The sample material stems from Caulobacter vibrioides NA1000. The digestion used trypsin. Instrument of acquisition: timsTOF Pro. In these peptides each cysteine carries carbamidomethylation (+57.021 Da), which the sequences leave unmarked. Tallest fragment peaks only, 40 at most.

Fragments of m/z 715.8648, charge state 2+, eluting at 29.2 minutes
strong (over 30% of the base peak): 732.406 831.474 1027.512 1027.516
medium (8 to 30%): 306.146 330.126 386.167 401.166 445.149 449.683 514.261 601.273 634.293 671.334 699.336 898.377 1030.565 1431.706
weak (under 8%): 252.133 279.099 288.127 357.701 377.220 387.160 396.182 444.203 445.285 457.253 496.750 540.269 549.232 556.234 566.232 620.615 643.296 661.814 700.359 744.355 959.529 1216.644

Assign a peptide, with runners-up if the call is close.
- DVDAAQVGMVQVAK: 99%

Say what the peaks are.
y7: 732.406
y8: 831.474
b4: 401.166
b3: 330.126
b7: 699.336
a7: 671.334
int. DAAQ: 386.167
y10: 1030.565
y9: 959.529
y4: 445.285
y12: 1216.644